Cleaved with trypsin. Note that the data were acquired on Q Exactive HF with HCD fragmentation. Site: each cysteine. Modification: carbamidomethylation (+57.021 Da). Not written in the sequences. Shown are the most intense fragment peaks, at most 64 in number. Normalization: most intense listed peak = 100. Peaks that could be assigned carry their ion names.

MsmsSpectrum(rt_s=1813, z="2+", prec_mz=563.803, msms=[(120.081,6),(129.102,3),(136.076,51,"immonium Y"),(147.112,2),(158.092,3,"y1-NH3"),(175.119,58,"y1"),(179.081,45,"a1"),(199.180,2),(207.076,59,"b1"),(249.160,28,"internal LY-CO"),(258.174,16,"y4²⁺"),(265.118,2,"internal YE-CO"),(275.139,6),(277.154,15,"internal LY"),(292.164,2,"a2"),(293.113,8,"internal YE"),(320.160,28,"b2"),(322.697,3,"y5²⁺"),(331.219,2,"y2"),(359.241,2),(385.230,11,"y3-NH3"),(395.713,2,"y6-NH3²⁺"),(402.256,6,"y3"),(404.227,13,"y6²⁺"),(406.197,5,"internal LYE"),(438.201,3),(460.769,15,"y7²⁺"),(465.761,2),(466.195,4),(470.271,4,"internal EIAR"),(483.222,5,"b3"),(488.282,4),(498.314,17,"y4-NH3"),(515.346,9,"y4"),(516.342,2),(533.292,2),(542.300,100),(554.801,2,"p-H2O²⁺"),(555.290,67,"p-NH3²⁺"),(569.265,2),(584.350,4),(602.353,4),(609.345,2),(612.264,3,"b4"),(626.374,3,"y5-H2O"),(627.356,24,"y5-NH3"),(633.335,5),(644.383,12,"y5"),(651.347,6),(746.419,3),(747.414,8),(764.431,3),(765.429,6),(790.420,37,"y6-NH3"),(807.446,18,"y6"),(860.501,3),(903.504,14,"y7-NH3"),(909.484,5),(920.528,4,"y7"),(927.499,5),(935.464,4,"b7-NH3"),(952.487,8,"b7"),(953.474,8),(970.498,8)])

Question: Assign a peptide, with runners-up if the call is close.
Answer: [+43.0058]-YLYEIARR, 90%